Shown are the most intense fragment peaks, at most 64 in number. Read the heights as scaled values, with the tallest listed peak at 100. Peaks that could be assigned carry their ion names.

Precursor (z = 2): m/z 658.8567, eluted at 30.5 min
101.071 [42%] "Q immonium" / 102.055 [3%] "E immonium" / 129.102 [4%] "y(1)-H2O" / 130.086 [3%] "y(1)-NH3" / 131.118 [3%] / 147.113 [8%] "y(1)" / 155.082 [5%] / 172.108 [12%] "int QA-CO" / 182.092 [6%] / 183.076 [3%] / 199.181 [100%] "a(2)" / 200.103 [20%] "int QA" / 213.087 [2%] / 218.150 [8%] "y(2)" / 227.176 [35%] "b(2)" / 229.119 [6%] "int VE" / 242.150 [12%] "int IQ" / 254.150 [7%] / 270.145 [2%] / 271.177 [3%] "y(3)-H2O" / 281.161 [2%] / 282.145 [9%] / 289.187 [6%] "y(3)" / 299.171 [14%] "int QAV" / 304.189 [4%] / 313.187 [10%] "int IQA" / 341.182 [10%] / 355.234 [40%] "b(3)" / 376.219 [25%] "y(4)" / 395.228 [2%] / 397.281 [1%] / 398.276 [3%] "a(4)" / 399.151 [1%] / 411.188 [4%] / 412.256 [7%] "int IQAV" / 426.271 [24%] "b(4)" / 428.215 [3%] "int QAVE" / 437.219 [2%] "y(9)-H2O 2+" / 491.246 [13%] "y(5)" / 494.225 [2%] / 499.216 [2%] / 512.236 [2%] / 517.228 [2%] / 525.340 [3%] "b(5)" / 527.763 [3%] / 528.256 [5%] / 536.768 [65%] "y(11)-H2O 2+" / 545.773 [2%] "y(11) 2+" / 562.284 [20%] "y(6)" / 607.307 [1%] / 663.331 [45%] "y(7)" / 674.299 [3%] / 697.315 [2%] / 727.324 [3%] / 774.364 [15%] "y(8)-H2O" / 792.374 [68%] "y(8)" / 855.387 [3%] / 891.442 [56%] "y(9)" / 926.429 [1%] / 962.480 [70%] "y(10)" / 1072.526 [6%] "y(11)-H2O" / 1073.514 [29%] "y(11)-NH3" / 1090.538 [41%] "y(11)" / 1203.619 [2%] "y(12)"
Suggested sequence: LIQAVETADSAAK - 99%
PTMs: none
Chemical formula: C56H97N15O21
Monoisotopic mass: 1315.6983 Da
Precursor mass error: +0.4 ppm
Matched intensity: 90%
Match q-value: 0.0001
Organism: Synechocystis sp.
Neutral mass: 1315.699 Da
Order not shown by the fragments: none

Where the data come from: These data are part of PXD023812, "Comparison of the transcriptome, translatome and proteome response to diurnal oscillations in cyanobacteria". Organism of origin: Synechocystis sp. PCC 6803 substr. GT-I. Conditions of this sample: strain: PCC 6803 substrain GT-I; material: cells; medium: BG-11; setting: turbidostat photobioreactor, artificial day-night light regime, 7% CO2. The protease used was trypsin. Instrument: Q Exactive HF; fragmentation: HCD.